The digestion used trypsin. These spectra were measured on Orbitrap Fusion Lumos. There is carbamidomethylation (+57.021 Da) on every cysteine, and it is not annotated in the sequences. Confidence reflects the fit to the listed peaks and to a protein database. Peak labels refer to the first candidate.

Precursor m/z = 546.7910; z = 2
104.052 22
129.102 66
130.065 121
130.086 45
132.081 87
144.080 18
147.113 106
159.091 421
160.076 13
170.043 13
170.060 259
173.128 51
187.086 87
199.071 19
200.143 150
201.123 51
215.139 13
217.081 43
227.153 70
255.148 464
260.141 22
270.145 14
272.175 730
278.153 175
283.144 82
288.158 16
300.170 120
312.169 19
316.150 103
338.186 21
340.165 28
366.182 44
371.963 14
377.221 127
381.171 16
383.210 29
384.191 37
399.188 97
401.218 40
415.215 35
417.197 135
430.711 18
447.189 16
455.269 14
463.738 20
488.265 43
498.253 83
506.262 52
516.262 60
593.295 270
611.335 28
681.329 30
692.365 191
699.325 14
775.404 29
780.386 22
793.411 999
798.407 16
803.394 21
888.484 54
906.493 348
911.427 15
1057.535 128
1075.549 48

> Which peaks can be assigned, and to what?
147.113,y1+ +K
278.153,y2+ +M
377.221,y3+ +V
506.262,y4+ +E
593.295,y5+ +S
692.365,y6+ +V
793.411,y7+ +T
906.493,y8+ +L
300.170,b2+ +WL
401.218,b3+ +T
129.102,y1-H2O+
130.086,y1-NH3+
260.141,y2-H2O+
775.404,y7-H2O+
888.484,y8-H2O+
383.210,b3-H2O+
272.175,a2+
173.128,TV-CO internal
199.071,SE-H2O internal
201.123,TV internal
215.139,LT internal
217.081,SE internal
316.150,VSE internal
415.215,VSEV internal
417.197,TVSE internal
447.189,SEVM internal
104.052,imm(M)
159.091,imm(W)

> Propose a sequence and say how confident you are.
WLTVSEVMK [very high]

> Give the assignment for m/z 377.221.
The peak at m/z 377.221 is y3+: the last 3 residues (VMK), charge 1+.

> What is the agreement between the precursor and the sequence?
From the calculated m/z, 546.7915, an error of -1.0 ppm follows.

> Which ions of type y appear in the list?
y1, y2, y3, y4, y5, y6, y7 and y8.

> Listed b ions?
b2 and b3.